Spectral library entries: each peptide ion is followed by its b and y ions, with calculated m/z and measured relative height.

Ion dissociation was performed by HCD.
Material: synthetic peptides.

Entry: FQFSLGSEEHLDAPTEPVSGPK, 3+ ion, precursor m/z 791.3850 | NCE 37
147.113=7 = y1
244.166=30 = y2
276.134=100 = b2
301.187=36 = y3
388.219=62 = y4
423.203=8 = b3
456.245=3 = y9(2+)
487.287=5 = y5
510.235=2 = b4
584.340=87 = y6
674.349=11 = y13(2+)
713.383=8 = y7
738.870=2 = y14(2+)
767.372=2 = b7
803.391=1 = y15(2+)
814.430=7 = y8
846.907=3 = y16(2+)
875.418=8 = y17(2+)
911.483=49 = y9
931.960=3 = y18(2+)
975.476=4 = y19(2+)
982.520=32 = y10
1049.010=6 = y20(2+)
1097.547=36 = y11
1210.631=19 = y12
1347.690=7 = y13
1476.733=2 = y14

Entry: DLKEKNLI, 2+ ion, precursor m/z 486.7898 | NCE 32
132.102=19 = y1
229.118=58 = b2
372.734=10 = y6(2+)
421.243=16 = b7(2+)
614.351=10 = b5
616.366=16 = y5
744.461=100 = y6
841.478=13 = b7

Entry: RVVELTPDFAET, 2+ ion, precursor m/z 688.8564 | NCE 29
120.066=15 = y1
249.108=14 = y2
256.177=2 = b2
320.145=4 = y3
349.713=6 = b6(2+)
355.245=8 = b3
455.753=7 = b8(2+)
467.214=2 = y4
484.288=13 = b4
529.287=22 = b9(2+)
564.806=11 = b10(2+)
597.372=29 = b5
629.327=2 = b11(2+)
679.293=16 = y6
698.420=100 = b6
780.341=4 = y7
910.499=70 = b8
1057.568=31 = b9
1128.605=42 = b10
1257.647=7 = b11

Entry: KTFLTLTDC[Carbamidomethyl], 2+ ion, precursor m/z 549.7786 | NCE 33
179.048=100 = y1
230.150=4 = b2
294.075=51 = y2
377.218=3 = b3
395.123=13 = y3
490.302=9 = b4
508.207=4 = y4
591.350=10 = b5
609.255=3 = y5
704.434=9 = b6
805.482=5 = b7
920.509=8 = b8

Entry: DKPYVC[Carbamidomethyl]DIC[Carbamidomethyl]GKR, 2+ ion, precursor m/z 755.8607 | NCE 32
175.119=12 = y1
244.129=7 = b2
360.235=3 = y3
454.707=2 = y7(2+)
504.245=9 = b4
520.266=7 = y4
585.773=7 = y9(2+)
603.314=3 = b5
633.350=20 = y5
634.300=100 = y10(2+)
698.347=11 = y11(2+)
748.377=10 = y6
908.408=48 = y7
1007.476=39 = y8
1170.539=21 = y9
1267.592=57 = y10

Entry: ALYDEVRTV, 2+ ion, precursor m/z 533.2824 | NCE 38
118.086=1 = y1
185.128=22 = b2
219.134=4 = y2
375.235=15 = y3
474.303=49 = y4
603.346=58 = y5
718.373=89 = y6
847.431=1 = b7
881.436=100 = y7
994.520=3 = y8

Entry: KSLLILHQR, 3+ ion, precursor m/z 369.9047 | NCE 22
175.119=5 = y1
216.134=1 = b2
220.622=20 = y3(2+)
277.164=13 = y4(2+)
303.178=20 = y2
329.218=2 = b3
333.706=11 = y5(2+)
390.248=25 = y6(2+)
403.268=2 = b7(2+)
440.236=58 = y3
442.302=11 = b4
446.790=19 = y7(2+)
490.306=100 = y8(2+)
553.320=40 = y4
555.386=17 = b5
666.405=20 = y5
668.471=4 = b6
779.489=12 = y6

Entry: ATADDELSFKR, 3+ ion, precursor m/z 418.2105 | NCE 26
173.092=17 = b2
175.119=4 = y1
303.214=2 = y2
325.703=3 = y5(2+)
390.224=5 = y6(2+)
447.738=16 = y7(2+)
450.282=5 = y3
505.251=37 = y8(2+)
537.314=21 = y4
540.770=100 = y9(2+)
591.293=26 = y10(2+)
650.398=11 = y5
779.441=5 = y6
894.468=6 = y7
1009.495=5 = y8

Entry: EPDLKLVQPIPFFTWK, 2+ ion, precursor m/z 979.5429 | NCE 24
455.214=8 = b4
583.309=8 = b5
696.393=32 = b6
795.461=36 = b7
808.982=40 = y13(2+)
825.429=57 = y6
866.495=28 = y14(2+)
915.022=42 = y15(2+)
923.520=36 = b8
1035.566=100 = y8
1133.656=30 = b10
1163.625=40 = y9
1262.693=33 = y10
1375.777=32 = y11